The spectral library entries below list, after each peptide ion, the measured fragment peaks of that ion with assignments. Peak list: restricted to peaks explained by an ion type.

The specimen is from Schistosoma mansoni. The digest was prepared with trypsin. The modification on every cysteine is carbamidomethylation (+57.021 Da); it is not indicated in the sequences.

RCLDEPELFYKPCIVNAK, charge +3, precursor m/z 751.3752
200.139 10 y2-H2O
201.124 18 y2-NH3
218.150 14 y2
315.167 7 y3-NH3
332.193 14 y3
340.189 6 int. PEL
371.174 29 int. PCI
402.231 6 a3
431.266 11 y4
470.242 15 int. PCIV
528.217 11 b4-NH3
545.251 49 b4
584.286 9 int. PCIVN
646.298 11 a5
674.291 66 b5
704.371 9 y6
784.403 13 y7-NH3
801.428 75 y7
872.388 19 a7
883.369 7 b7-NH3
900.386 100 b7
929.513 10 y8
985.473 9 a8
1013.470 31 b8
1092.599 5 y9
1132.551 35 a9
1160.543 48 b9
1323.609 15 b10
1451.701 6 b11
Match confidence: 99%

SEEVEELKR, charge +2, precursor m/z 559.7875
84.045 12 imm E-H2O
84.081 22 imm K-NH3
86.097 49 imm L/I
102.055 21 imm E
112.087 4 imm R-NH3
158.092 7 y1-NH3
175.119 69 y1
189.087 100 a2
199.071 5 b2-H2O
217.081 98 b2
241.081 6 int. EE-H2O
242.185 11 int. LK
259.091 12 int. EE
286.187 5 y2-NH3
303.213 11 y2
328.113 9 b3-H2O
337.695 2 y5++
340.150 5 int. EEV-H2O
346.124 40 b3
358.160 6 int. EEV
399.271 4 y3-NH3
416.297 21 y3
417.199 1 a4
427.182 1 b4-H2O
445.191 2 b4
527.329 2 y4-H2O
528.318 2 y4-NH3
545.339 37 y4
656.374 14 y5-H2O
674.382 91 y5
756.420 4 y6-NH3
773.451 74 y6
884.481 44 y7-H2O
902.492 80 y7
Match confidence: 99%

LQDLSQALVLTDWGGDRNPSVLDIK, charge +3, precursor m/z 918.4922
225.123 21 b2-NH3
242.149 47 b2
260.196 61 y2
284.196 14 int. ALV
287.134 30 int. SQA
313.186 8 int. QAL
329.182 8 a3
339.166 9 b3-H2O
340.150 22 b3-NH3
357.176 100 b3
375.226 15 y3
400.219 28 int. LSQA
444.208 10 int. QDLS
488.310 18 y4
512.274 7 int. PSVLD
728.874 10 y13++
756.375 25 b7
771.456 8 y7
1035.056 8 y19++
1090.575 13 y20-NH3++
1270.659 34 y12
1456.755 65 y13
1523.755 11 b14-NH3
1571.810 16 y14
1672.827 13 y15
1785.906 40 y16
1998.050 32 y18
Match confidence: 90%

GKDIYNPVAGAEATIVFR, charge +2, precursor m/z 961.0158
136.076 12 imm Y
169.133 4 int. PV-CO
171.112 3 int. VA
175.119 15 y1
197.128 7 int. PV
201.123 7 int. DI-CO
215.138 4 int. TI
228.134 4 int. VAG
229.118 5 int. DI
268.165 3 int. PVA
272.125 2 int. AEA
283.140 8 b3-H2O
301.150 15 b3
322.186 1 y2
325.188 2 int. PVAG
375.169 2 int. YNP
386.241 3 a4
396.224 4 b4-H2O
414.233 5 b4
421.255 2 y3
525.265 2 int. PVAGAE
549.305 2 a5
577.296 2 b5
691.341 3 b6
706.432 6 y6
835.459 2 y7
963.529 21 y9
1034.567 16 y10
1115.604 2 y11-H2O
1116.591 2 y11-NH3
1133.624 8 y11
1198.574 2 b12-NH3
1230.682 100 y12
1344.720 14 y13
1507.766 10 y14
1620.875 2 y15
Match confidence: 99%

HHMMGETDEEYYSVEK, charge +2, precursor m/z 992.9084
147.113 32 y1
247.129 12 a2
258.143 27 y2-H2O
275.124 100 b2
276.156 23 y2
388.154 58 b3-H2O
406.165 7 b3
462.259 27 y4
625.318 23 y5
939.352 12 b8
1068.387 7 b9
1197.427 63 b10
Match confidence: 99%

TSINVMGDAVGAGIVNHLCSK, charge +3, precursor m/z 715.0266
161.092 10 a2
171.076 11 b2-H2O
189.087 13 b2
228.134 23 int. AVG
234.144 9 y2
244.093 15 int. GDA
284.160 18 b3-H2O
297.156 9 int. SIN-H2O
304.096 17 int. MGD
315.167 15 int. SIN
375.132 11 int. MGDA
394.175 19 y3
416.215 9 b4
507.259 16 y4
515.287 7 b5
644.316 16 y5
741.340 8 y6-NH3
758.358 35 y6
857.425 28 y7
1027.532 36 y9
1098.568 22 y10
1155.592 100 y11
1254.668 26 y12
1497.740 9 y15
Match confidence: 99%